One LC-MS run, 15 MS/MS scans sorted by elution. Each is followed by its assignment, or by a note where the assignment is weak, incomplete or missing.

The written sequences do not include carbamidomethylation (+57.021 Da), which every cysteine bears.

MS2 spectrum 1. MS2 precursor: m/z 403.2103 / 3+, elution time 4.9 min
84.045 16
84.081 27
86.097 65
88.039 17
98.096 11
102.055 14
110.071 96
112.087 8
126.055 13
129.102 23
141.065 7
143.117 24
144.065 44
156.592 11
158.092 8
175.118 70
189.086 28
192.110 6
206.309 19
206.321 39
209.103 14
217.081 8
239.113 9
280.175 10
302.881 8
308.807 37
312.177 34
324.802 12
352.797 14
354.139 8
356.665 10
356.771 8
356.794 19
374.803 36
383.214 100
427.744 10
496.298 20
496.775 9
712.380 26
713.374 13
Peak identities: 84.05 -> E-H2O immonium, 86.10 -> L/I immonium, 88.04 -> a1, 102.06 -> E immonium, 110.07 -> H immonium, 112.09 -> R-NH3 immonium, 156.59 -> y2 2+, 158.09 -> y1-NH3, 175.12 -> y1, 189.09 -> a2, 192.11 -> y3 2+, 209.10 -> AH internal, 217.08 -> b2, 239.11 -> TH internal, 280.18 -> HK(me) internal, 312.18 -> y2, 354.14 -> b3, 356.67 -> b6 2+, 383.21 -> y3, 427.74 -> y7 2+, 496.30 -> y4
Best match: DTHK(me)SEIAHR (probable); DTHKSE(me)IAHR (unlikely)
Positional isomers that this scan does not fully resolve.
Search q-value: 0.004

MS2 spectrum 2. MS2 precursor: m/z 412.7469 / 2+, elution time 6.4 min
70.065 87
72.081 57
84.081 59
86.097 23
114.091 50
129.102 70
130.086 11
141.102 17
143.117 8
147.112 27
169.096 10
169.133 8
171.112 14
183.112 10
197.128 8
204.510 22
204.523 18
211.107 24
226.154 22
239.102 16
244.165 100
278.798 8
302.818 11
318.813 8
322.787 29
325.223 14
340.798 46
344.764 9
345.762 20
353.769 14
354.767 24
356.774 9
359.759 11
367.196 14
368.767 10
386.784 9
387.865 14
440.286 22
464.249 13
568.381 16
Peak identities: nothing assigned
Best match: no reliable match

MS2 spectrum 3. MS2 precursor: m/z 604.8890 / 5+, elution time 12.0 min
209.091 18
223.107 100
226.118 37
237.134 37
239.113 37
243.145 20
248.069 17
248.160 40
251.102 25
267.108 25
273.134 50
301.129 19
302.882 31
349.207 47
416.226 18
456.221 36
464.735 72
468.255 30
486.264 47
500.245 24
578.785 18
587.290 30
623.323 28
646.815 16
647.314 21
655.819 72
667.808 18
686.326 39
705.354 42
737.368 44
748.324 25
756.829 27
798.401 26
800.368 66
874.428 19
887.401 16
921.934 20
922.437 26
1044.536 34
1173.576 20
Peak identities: 223.11 -> SY-CO internal, 226.12 -> b2-NH3, 237.13 -> VH internal, 239.11 -> HT internal, 243.15 -> b2, 248.07 -> SC internal, 248.16 -> y2, 251.10 -> SY internal, 267.11 -> HE internal, 273.13 -> NW-CO internal, 301.13 -> NW internal, 349.21 -> y3, 456.22 -> b7-NH3 2+, 464.74 -> b7 2+, 468.26 -> y4-H2O, 486.26 -> y4, 500.25 -> VERN(deam) internal, 587.29 -> y10 2+, 623.32 -> y5, 646.82 -> y11-H2O 2+, 647.31 -> y11-H2O 2+ M+1, 655.82 -> y11 2+, 705.35 -> y12 2+, 737.37 -> y6, 756.83 -> b12 2+, 798.40 -> y14 2+, 874.43 -> y7, 921.93 -> y16 2+, 922.44 -> y16 2+ M+1, 1044.54 -> y9, 1173.58 -> y10
Best match: KNWVERN(deam)SYSCSVVHEGLHNHHTTK (likely); KN(deam)WVERNSYSCSVVHEGLHNHHTTK (unlikely)
Positional isomers that this scan does not fully resolve.

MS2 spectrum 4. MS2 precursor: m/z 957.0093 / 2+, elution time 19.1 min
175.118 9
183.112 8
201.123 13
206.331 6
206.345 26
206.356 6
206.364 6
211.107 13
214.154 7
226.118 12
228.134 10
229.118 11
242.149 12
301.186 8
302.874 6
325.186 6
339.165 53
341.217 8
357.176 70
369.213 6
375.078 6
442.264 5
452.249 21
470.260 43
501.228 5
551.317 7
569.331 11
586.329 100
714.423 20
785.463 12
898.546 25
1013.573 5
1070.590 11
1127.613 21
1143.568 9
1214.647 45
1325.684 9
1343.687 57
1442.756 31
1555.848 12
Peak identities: 175.12 -> y1, 201.12 -> a2, 211.11 -> b2-H2O, 229.12 -> b2, 242.15 -> GAL internal, 339.17 -> b3-H2O, 357.18 -> b3, 442.26 -> a4, 452.25 -> b4-H2O, 470.26 -> b4, 1442.76 -> y13, 1555.85 -> y14
Best match: LDQLEGALQQAKEELAR at M+1 (possible)

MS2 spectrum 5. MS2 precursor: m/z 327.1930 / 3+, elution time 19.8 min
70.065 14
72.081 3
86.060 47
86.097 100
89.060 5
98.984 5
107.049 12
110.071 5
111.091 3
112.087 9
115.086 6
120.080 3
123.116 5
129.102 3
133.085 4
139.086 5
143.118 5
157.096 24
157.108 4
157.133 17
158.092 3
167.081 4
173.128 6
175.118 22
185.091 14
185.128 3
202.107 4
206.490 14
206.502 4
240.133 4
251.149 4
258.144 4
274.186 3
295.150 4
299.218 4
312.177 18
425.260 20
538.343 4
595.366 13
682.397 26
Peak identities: 86.06 -> a1, 86.10 -> L/I immonium, 110.07 -> H immonium, 112.09 -> R-NH3 immonium, 157.10 -> a2, 157.11 -> y1-H2O, 157.13 -> AL-CO internal, 158.09 -> y1-NH3, 167.08 -> b2-H2O, 175.12 -> y1, 185.09 -> b2, 185.13 -> AL internal, 240.13 -> LSG-H2O internal, 251.15 -> LH internal, 258.14 -> LSG internal, 295.15 -> y2-NH3, 312.18 -> y2, 425.26 -> y3, 538.34 -> y4, 595.37 -> y5, 682.40 -> y6
Best match: (ac)-AALSGLLHR (likely)

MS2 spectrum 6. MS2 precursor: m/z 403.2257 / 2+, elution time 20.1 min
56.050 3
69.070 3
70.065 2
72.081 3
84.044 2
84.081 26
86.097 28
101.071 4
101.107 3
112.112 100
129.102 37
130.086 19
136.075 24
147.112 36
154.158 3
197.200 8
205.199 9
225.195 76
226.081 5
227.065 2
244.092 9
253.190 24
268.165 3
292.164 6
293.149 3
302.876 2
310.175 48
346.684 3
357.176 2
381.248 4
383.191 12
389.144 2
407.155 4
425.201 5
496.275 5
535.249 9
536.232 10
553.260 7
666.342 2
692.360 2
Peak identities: 84.04 -> E-H2O immonium, 84.08 -> K-NH3 immonium, 86.10 -> L/I immonium, 101.11 -> K immonium, 112.11 -> a1, 129.10 -> y1-H2O, 130.09 -> y1-NH3, 136.08 -> Y immonium, 147.11 -> y1, 225.20 -> a2, 226.08 -> GEG-H2O internal, 244.09 -> GEG internal, 253.19 -> b2, 292.16 -> y2-H2O, 293.15 -> y2-NH3, 310.18 -> y2, 357.18 -> LGEG internal, 407.16 -> GEGY internal, 496.28 -> b5, 535.25 -> y5-H2O, 536.23 -> y5-NH3, 553.26 -> y5, 666.34 -> y6
Best match: (+26)-LLGEGYK (probable)
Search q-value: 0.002

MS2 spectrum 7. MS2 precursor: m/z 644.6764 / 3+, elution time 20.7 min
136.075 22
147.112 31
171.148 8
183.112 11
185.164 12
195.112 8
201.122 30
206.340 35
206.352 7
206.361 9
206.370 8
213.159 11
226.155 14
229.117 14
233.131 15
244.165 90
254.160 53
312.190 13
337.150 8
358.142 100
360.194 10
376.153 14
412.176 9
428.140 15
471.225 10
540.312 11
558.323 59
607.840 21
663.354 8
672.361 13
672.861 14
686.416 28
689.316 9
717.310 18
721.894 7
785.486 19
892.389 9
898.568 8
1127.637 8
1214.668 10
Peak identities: 183.11 -> b2-H2O, 201.12 -> b2, 607.84 -> b11 2+, 721.89 -> b13 2+, 1127.64 -> b10, 1214.67 -> b11
Best match: SLQNDSVKVRSDLENAR at M+1 (unlikely)

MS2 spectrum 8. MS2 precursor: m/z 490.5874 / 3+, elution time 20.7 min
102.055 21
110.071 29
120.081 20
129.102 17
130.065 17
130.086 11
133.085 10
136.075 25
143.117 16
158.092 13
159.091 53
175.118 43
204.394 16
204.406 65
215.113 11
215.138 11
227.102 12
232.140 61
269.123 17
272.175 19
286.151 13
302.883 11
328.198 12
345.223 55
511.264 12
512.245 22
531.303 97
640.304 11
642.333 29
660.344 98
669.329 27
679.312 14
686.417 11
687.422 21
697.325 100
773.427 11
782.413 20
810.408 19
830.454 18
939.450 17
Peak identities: 102.06 -> a1, 158.09 -> y1-NH3, 159.09 -> W immonium, 175.12 -> y1, 215.11 -> y2-NH3, 227.10 -> PE internal, 232.14 -> y2, 269.12 -> b2-NH3, 286.15 -> b2, 328.20 -> y3-NH3, 345.22 -> y3, 511.26 -> RPEQ internal, 512.25 -> b4, 531.30 -> y4, 640.30 -> b5, 642.33 -> y5-H2O, 660.34 -> y5, 669.33 -> a6, 679.31 -> b6-H2O, 697.33 -> b6, 773.43 -> y6, 782.41 -> a7, 810.41 -> b7, 830.45 -> y7, 939.45 -> b8
Best match: Q(deam)RPEQGLEWIGR (probable)

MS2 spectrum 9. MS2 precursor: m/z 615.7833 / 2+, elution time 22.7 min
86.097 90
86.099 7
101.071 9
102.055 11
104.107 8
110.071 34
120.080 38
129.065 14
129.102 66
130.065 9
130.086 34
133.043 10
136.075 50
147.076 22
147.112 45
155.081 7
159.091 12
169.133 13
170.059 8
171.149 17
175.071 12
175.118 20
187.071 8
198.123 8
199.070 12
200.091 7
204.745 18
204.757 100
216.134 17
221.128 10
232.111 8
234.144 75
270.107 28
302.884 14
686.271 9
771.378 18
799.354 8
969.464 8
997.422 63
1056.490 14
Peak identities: 86.10 -> L/I immonium, 129.10 -> y1-H2O, 130.09 -> y1-NH3, 147.08 -> a2, 147.11 -> y1, 159.09 -> W immonium, 175.07 -> b2, 216.13 -> y2-H2O, 234.14 -> y2, 686.27 -> y5, 799.35 -> y6, 969.46 -> y8, 997.42 -> b9, 1056.49 -> y9
Best match: SSSGLLEWDSK with a sodium ion in place of a proton (+21.982 Da) (unlocalised) (probable)

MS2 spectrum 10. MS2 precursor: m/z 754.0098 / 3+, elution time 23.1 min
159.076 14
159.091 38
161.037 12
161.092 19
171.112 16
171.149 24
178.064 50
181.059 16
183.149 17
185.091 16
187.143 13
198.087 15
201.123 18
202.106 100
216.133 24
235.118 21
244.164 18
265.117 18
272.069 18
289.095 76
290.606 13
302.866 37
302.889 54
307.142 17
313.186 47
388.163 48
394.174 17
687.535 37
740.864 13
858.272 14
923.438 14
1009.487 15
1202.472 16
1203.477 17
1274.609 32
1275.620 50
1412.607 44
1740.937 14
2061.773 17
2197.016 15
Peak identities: 159.09 -> W immonium, 272.07 -> b2-NH3, 289.10 -> b2, 307.14 -> y2, 313.19 -> PSK internal, 388.16 -> b3, 394.17 -> y3, 1202.47 -> y9, 1203.48 -> y9 M+1, 1412.61 -> y11
Best match: CQVFPSKPISWEDQYSCK at M+1 (probable)
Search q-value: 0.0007

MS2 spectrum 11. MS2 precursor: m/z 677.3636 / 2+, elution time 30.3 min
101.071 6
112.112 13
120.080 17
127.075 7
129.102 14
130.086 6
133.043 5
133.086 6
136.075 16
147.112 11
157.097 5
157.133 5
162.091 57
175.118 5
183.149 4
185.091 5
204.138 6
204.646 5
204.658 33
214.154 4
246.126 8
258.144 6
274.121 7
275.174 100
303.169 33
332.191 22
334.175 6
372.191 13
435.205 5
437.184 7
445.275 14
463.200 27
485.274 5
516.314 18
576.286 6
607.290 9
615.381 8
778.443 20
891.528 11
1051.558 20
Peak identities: 101.07 -> Q immonium, 112.11 -> a1, 129.10 -> y1-H2O, 130.09 -> y1-NH3, 133.04 -> C(cam) immonium, 136.08 -> Y immonium, 147.11 -> y1, 246.13 -> CI-CO internal, 258.14 -> y2-NH3, 274.12 -> CI internal, 303.17 -> b2, 332.19 -> y3, 334.18 -> YVA internal, 435.21 -> a3, 437.18 -> YCI internal, 445.28 -> y4, 463.20 -> b3, 516.31 -> y5, 576.29 -> b4, 615.38 -> y6, 778.44 -> y7, 891.53 -> y8, 1051.56 -> y9
Best match: (+26)-LYCIYVAIGQK (probable)
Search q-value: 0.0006

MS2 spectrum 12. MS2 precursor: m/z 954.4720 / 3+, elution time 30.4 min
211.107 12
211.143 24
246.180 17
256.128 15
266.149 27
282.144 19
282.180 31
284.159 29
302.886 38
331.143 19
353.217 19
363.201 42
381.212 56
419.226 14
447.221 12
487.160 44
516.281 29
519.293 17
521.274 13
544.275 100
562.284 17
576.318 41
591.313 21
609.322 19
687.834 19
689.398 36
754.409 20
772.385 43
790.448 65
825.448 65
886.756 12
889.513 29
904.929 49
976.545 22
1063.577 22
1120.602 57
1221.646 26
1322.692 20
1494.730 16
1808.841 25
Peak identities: 211.11 -> b2-H2O, 211.14 -> PL internal, 246.18 -> y2, 266.15 -> PSV-H2O internal, 282.14 -> PPS internal, 282.18 -> PLA internal, 284.16 -> PSV internal, 331.14 -> LGC internal, 381.21 -> PPSV internal, 447.22 -> PSVY internal, 487.16 -> PGCGD internal, 519.29 -> y4, 544.28 -> PPSVY internal, 576.32 -> y5, 591.31 -> b6-H2O, 609.32 -> b6, 689.40 -> y6, 772.39 -> b7, 790.45 -> y7, 889.51 -> y8, 904.93 -> y18 2+, 976.55 -> y9, 1063.58 -> y10, 1120.60 -> y11, 1221.65 -> y12, 1322.69 -> y13, 1494.73 -> y15, 1808.84 -> y18
Best match: (+26)-TTPPSVYPLAPGCGDTTGSSVTLGCLVK (likely)

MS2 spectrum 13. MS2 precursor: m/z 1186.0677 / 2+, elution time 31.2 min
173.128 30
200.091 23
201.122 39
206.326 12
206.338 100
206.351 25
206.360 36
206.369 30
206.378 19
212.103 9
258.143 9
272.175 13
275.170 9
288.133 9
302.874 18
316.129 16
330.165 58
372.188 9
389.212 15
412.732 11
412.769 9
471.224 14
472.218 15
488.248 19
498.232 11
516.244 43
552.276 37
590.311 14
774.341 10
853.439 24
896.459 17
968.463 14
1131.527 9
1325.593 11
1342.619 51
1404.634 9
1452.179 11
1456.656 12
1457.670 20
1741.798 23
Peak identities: 173.13 -> a2, 201.12 -> b2, 212.10 -> NP internal, 258.14 -> y2-NH3, 275.17 -> y2, 288.13 -> EW-CO internal, 316.13 -> EW internal, 330.17 -> b3, 372.19 -> y3-NH3, 389.21 -> y3, 472.22 -> WIGN(deam) internal, 488.25 -> a4, 498.23 -> b4-H2O, 516.24 -> b4, 552.28 -> y4, 853.44 -> y7, 968.46 -> y8, 1131.53 -> y9, 1325.59 -> y11-NH3, 1342.62 -> y11, 1456.66 -> y12, 1457.67 -> y12 M+1, 1741.80 -> y15
Best match: SLEWIGN(deam)INPNYDSTIYNQK at M+1 (possible); SLEWIGNIN(deam)PNYDSTIYNQK at M+1 (possible)

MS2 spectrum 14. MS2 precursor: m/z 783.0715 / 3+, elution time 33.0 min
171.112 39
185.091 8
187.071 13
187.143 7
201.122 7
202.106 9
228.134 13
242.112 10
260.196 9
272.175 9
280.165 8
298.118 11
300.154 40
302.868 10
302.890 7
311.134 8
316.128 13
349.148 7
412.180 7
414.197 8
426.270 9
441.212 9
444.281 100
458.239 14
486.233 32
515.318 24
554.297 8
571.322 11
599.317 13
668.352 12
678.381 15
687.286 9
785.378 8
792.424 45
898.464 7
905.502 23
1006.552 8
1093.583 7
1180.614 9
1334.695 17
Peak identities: 171.11 -> IG internal, 185.09 -> PS internal, 187.07 -> GE internal, 201.12 -> SL internal, 228.13 -> IN internal, 260.20 -> y2, 298.12 -> EW-H2O internal, 300.15 -> IGE internal, 316.13 -> EW internal, 349.15 -> NYA internal, 414.20 -> GEIN internal, 426.27 -> y4-H2O, 444.28 -> y4, 486.23 -> EWIG internal, 515.32 -> y5, 571.32 -> a5, 599.32 -> b5, 678.38 -> y6, 792.42 -> y7, 905.50 -> y8, 1006.55 -> y9, 1093.58 -> y10, 1180.61 -> y11
Best match: LEWIGEINPDSSTINYAPSLK (probable)
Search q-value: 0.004

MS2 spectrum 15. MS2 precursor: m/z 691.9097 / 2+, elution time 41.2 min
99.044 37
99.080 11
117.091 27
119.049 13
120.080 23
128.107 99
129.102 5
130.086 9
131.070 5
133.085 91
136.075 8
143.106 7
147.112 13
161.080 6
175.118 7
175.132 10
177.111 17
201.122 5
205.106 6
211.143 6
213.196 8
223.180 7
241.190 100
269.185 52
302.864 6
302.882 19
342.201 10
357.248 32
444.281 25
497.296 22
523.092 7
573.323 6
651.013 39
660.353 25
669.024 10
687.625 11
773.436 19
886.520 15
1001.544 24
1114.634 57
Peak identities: 128.11 -> a1, 129.10 -> y1-H2O, 130.09 -> y1-NH3, 147.11 -> y1, 201.12 -> IS internal, 211.14 -> PI internal, 241.19 -> a2, 269.19 -> b2, 342.20 -> ILD internal, 357.25 -> y3, 444.28 -> y4, 497.30 -> b4, 573.32 -> y5, 660.35 -> y6, 773.44 -> y7, 886.52 -> y8, 1001.54 -> y9, 1114.63 -> y10
Best match: (ac)-IILDLISESPIK (likely)

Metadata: The sample under study is from Mus musculus. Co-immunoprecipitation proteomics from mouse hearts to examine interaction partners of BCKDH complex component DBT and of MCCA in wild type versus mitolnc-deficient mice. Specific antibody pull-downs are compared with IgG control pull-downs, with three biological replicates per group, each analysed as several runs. Sample details: genotype: wild type; treatment: IgG control pull-down. Enzyme used for proteolysis: trypsin. How were the spectra acquired? On Q Exactive, using HCD.